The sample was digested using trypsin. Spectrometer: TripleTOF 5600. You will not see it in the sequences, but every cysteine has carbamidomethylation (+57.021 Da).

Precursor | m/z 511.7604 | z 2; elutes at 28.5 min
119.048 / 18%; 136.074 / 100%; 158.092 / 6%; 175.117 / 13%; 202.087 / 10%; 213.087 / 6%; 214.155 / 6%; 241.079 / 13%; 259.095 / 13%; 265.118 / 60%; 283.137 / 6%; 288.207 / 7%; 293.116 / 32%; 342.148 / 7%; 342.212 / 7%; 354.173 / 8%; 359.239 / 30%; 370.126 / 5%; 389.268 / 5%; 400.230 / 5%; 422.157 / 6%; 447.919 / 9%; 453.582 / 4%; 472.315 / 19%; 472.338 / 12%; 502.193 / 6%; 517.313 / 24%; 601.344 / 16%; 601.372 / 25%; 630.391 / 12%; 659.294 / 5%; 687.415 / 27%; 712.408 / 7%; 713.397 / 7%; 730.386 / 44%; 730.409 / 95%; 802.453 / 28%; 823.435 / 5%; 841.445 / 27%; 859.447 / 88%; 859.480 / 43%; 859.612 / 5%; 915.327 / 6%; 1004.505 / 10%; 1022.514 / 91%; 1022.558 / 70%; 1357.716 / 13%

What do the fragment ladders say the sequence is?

The precursor ion at m/z 511.7604 carries charge 2+, so its neutral mass is 1021.506 Da.

y ions: C-terminus first, starting mass water plus a proton (19.018):
y1 175.117: +156.099 = R
y2 288.207: +113.090 = L/I
y3 359.239: +71.032 = A
y4 472.315: +113.076 = L/I
y5 601.372: +129.057 = E
y6 730.409: +129.037 = E
y7 859.447: +129.038 = E
What remains between the final y ion and the whole peptide (MH+)? 163.07 = Y

b series, N-terminal residue first, counted from a proton (1.007):
b2 293.116: +292.109 = possibly E + Y
b3 422.157: +129.041 = E

The peptide that matches is YEEEIALR, with a calculated mass of 1021.508 Da. The ladders do not distinguish L from I.

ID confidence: near certain
Peak labels:
- 136.074: immonium Y
- 158.092: y1-NH3
- 175.117: y1
- 259.095: internal EE
- 265.118: a2
- 288.207: y2
- 293.116: b2
- 342.212: y3-NH3
- 359.239: y3
- 422.157: b3
- 472.315: y4
- 601.372: y5
- 712.408: y6-H2O
- 730.409: y6
- 841.445: y7-H2O
- 859.447: y7
- 1022.514: precursor